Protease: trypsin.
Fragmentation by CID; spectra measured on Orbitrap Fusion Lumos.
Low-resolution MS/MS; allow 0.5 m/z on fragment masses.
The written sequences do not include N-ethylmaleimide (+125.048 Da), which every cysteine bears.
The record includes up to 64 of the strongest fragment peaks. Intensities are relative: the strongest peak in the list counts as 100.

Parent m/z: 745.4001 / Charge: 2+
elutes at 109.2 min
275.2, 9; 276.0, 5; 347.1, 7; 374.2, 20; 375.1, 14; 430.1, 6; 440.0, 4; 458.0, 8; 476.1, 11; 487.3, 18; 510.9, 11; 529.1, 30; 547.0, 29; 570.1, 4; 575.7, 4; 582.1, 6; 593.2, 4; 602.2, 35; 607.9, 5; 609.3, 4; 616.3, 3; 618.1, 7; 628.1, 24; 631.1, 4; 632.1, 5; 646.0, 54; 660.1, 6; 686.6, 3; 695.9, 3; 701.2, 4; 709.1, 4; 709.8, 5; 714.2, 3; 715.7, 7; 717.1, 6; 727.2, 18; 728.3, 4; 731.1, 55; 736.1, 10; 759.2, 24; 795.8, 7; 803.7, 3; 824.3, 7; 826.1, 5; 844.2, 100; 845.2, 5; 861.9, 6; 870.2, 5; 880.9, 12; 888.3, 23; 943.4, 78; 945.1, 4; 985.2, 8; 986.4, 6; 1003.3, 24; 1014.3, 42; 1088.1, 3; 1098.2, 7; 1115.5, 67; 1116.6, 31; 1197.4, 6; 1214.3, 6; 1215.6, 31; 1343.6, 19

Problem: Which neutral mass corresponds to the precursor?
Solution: Evaluating 2 × (m/z − 1.00728) gives 1488.786 Da.

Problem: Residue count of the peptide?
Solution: Peptide length = 14 residues.

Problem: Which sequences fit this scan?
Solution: SGMVTAVIEDLVQK, 99%

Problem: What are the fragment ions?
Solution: 844.2 = y7+, 943.4 = y8+, 1115.5 = y10+, 731.1 = y6+, 646.0 = b7+, 1014.3 = y9+, 602.2 = y5+, 1116.6 = y10+ isotope, 1215.6 = b12+, 529.1 = b6-H2O+, 547.0 = b6+, 759.2 = b8+, 1003.3 = b10+, 628.1 = b7-H2O+, 888.3 = b9+, 374.2 = y3+, 1343.6 = b13+, 487.3 = y4+, 476.1 = b5+, 736.1 = p-H2O++, 275.2 = y2+, 458.0 = b5-H2O+, 985.2 = b10-H2O+, 347.1 = a4+, 618.1 = a7+, 845.2 = y7+ isotope, 607.9 = y11++, 870.2 = b9-H2O+, 714.2 = y6-NH3+

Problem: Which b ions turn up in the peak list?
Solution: b5, b6, b7, b8, b9, b10, b12 and b13.

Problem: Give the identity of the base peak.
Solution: m/z 844.2 corresponds to y7+, i.e. the last 7 residues (IEDLVQK), charge 1+.